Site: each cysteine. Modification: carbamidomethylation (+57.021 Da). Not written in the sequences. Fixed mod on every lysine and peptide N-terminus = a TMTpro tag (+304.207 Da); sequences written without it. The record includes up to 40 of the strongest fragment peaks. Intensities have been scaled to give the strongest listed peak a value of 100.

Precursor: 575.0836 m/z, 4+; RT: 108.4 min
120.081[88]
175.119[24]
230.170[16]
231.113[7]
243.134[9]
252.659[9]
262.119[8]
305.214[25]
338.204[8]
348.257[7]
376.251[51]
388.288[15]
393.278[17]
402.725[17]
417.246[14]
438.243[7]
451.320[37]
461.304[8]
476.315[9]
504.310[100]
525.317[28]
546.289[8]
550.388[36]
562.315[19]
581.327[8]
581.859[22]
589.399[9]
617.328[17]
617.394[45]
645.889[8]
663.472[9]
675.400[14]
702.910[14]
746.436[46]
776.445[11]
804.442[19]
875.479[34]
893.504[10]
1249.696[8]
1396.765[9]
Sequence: AQLEFNQIKAEIER
Confidence in the match: 0.99
Precursor mass error: +0.7 ppm
Explained intensity: 65%
Bond coverage: 12 of 13
Assignments:
y1: 175.119
y3: 417.246
y4: 546.289
y5: 617.328
y6(2+): 525.317
y7(2+): 581.859
y8(2+): 645.889
y9(2+): 702.910
y10(2+): 776.445
b1: 376.251
b2: 504.310
b3: 617.394
b4: 746.436
b5: 893.504
a1: 348.257
a2: 476.315
a3: 589.399
int. LE: 243.134
int. FN: 262.119
imm F: 120.081
tag ion: 305.214
Looks chimeric with: QEIEALAIVK, charge 3, m/z 574.69; its peaks: y1 451.320, y2 550.388, b2 562.315, y3 663.472, b3 675.400, b4 804.442, b5 875.479

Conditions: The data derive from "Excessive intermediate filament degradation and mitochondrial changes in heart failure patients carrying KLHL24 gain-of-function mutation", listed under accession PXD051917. Sample origin: Homo sapiens. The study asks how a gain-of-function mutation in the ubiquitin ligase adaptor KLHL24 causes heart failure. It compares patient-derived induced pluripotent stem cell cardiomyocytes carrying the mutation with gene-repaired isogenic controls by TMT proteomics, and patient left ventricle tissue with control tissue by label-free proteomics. The peptides result from digestion with trypsin. Mass spectrometer: Orbitrap Exploris 480. Fragmentation method: HCD.